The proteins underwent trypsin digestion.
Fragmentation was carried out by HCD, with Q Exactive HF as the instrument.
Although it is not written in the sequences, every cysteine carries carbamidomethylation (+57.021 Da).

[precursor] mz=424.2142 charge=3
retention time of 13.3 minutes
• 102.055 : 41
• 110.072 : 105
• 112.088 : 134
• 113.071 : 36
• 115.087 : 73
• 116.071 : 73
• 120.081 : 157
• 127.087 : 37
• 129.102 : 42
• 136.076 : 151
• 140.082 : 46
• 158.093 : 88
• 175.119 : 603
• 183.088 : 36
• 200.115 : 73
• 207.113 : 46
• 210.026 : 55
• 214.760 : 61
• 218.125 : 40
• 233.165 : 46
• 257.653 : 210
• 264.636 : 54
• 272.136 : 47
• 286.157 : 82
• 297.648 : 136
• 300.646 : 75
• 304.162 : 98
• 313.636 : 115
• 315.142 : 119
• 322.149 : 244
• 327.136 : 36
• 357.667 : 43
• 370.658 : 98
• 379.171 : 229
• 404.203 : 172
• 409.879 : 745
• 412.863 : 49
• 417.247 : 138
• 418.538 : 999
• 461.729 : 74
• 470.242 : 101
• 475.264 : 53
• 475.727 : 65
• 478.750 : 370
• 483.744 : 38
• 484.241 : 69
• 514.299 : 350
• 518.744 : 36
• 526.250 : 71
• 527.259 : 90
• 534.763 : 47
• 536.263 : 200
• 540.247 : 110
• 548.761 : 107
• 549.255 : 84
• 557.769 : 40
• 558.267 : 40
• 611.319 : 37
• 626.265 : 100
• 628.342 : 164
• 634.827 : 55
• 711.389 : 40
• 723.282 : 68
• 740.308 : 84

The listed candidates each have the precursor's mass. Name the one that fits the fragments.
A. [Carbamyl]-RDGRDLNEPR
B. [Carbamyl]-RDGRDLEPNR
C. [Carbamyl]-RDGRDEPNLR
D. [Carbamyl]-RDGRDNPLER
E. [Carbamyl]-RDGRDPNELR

It's D: [Carbamyl]-RDGRDNPLER. Matched fragment ions of the b and y series: 9 for A, 9 for B, 9 for C, 15 for D and 10 for E.

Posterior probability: 90%
Annotated peaks: 175.119 [y1], 304.162 [y2], 417.247 [y3], 514.299 [y4], 257.653 [y4²⁺], 628.342 [y5], 478.750 [y8²⁺], 536.263 [y9²⁺], 200.115 [b1], 315.142 [b2], 264.636 [b4²⁺], 322.149 [b5²⁺], 379.171 [b6²⁺], 484.241 [b8²⁺], 548.761 [b9²⁺], 158.093 [y1-NH3], 611.319 [y5-NH3], 470.242 [y8-NH3²⁺], 527.259 [y9-H2O²⁺], 626.265 [b5-NH3], 313.636 [b5-NH3²⁺], 740.308 [b6-NH3], 370.658 [b6-NH3²⁺], 475.727 [b8-NH3²⁺], 540.247 [b9-NH3²⁺], 418.538 [precursor-NH3³⁺], 272.136 [internal RD], 102.055 [imm(E)], 112.088 [imm(R-NH3)]